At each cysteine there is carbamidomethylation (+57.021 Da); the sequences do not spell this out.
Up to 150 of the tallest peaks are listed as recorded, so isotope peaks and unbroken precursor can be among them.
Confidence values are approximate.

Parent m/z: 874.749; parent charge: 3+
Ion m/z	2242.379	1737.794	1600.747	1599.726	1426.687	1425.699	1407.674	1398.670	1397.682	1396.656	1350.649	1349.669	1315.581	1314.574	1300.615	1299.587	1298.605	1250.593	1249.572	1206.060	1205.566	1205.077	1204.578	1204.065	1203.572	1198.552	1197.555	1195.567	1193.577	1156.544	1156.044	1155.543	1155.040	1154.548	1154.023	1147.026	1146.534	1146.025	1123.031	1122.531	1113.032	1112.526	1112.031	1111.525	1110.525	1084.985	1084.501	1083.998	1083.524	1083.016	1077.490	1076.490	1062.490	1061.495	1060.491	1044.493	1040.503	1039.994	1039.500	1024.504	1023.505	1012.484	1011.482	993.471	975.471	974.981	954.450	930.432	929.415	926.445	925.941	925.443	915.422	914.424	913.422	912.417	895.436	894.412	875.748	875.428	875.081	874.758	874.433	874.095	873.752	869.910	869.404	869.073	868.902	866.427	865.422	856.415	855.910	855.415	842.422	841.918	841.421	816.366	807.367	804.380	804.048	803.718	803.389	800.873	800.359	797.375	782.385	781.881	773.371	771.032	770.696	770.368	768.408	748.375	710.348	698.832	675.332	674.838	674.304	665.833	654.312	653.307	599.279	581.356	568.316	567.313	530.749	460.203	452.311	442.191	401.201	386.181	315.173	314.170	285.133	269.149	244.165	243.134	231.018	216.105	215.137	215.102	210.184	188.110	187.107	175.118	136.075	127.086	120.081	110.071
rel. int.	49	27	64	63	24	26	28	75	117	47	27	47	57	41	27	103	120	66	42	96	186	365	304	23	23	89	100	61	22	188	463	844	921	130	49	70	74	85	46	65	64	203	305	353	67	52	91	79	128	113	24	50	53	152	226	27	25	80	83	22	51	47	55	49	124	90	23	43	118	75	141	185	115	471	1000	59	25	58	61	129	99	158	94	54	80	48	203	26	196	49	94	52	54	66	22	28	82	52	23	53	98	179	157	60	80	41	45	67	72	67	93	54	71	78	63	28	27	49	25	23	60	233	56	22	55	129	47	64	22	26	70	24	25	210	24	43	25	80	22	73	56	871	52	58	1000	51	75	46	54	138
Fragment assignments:
imm. H	110.07
imm. F	120.08
imm. Y	136.08
y1	175.12
a2	187.11
a2 isotope	188.11
b2	215.10
b2 isotope	216.11
int(HF)	285.13
b3	314.17
b3 isotope	315.17
int(THF)	386.18
b4	401.20
y8++	530.75
y9++	599.28
y5	653.31
y5 isotope	654.31
b7	674.30
y19+++	770.37
y19+++ isotope	770.70
y19+++ 2nd isotope	771.03
b8	773.37
b14++	781.88
b14++ isotope	782.39
y20+++	803.39
y20+++ isotope	803.72
y20+++ 2nd isotope	804.05
y20+++ 3rd isotope	804.38
y6	816.37
b15++	855.42
b15++ isotope	855.91
b15++ 2nd isotope	856.42
y13++	868.90
prec-NH3+++	869.07
y13++ isotope	869.40
y13++ 2nd isotope	869.91
prec+++	874.76
y7	913.42
y7 isotope	914.42
y7 2nd isotope	915.42
y14++	925.44
y14++ isotope	925.94
y14++ 2nd isotope	926.45
y15++	974.98
b10	1023.51
b10 isotope	1024.50
y16++	1039.50
y16++ isotope	1039.99
y16++ 2nd isotope	1040.50
y8	1060.49
y8 isotope	1061.50
y8 2nd isotope	1062.49
y17++	1083.02
y17++ isotope	1083.52
y18++	1111.53
y18++ isotope	1112.03
y18++ 2nd isotope	1112.53
y18++ 3rd isotope	1113.03
y19-H2O++	1146.03
y19-H2O++ isotope	1146.53
y19-H2O++ 2nd isotope	1147.03
y19++	1155.04
y19++ isotope	1155.54
y19++ 2nd isotope	1156.04
y19++ 3rd isotope	1156.54
y20-H2O++	1195.57
y9	1197.56
y9 isotope	1198.55
y20++	1204.58
y20++ isotope	1205.08
y10	1298.61
b13-H2O	1407.67
b13	1425.70
y12	1599.73
Best hit: DVVSGSEVLHW[Oxidation]VTHFPYPMYSR
Match confidence: 0.99
Calculated mass: 2621.2373 Da; Matched intensity: 74%; Cleavages seen: 16 of 21; Protein: StAR-related lipid transfer protein 7, mitochondrial (STARD7, Q9NQZ5); Protein positions: 205-226; Order taken from the database: D1-V2, W11-V12, P18-S21

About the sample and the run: This sample is of Homo sapiens origin. For digestion, trypsin was used. Ion dissociation was performed by HCD.